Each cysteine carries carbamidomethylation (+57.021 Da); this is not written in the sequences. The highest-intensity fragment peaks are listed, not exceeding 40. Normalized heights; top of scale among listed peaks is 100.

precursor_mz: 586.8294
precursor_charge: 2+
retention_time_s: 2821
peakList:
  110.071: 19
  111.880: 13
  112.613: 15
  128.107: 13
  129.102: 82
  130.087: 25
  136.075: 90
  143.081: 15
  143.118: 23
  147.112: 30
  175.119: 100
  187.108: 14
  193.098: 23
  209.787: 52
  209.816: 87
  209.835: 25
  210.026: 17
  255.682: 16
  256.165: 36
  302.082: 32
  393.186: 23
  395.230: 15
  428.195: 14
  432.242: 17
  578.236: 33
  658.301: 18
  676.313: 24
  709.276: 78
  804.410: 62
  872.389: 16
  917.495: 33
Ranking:
#1 AALLKDEGLDK | secure, 99%
Mods: none | Theoretical neutral mass: 1171.6449 Da | Mass error: -0.5 ppm | Explained intensity: 32% | Bonds covered: 6 of 10 | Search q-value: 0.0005 | Source protein: DNA translocase FtsK (BSQ49_11175, A0A3Q8CKY2) | Location: 423-433 | Order not fixed by the main ion series: D6-E7, G8-D10
Matched peaks: y1 (147.11), y4 (432.24), y6 (676.31), y7 (804.41), y8 (917.50), b2 (143.08), b3 (256.17), y1-H2O (129.10), y1-NH3 (130.09), y6-H2O (658.30)

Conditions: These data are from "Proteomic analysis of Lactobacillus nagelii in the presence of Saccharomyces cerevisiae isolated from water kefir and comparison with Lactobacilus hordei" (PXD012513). Sample conditions: organism: Liquorilactobacillus hordei; strain: TMW 1.1822; material: whole culture cells; treatment: none (single culture); time: 10 hour; medium: water kefir medium. Peptides were produced with trypsin as the protease. Spectra were recorded on Q Exactive HF using HCD fragmentation.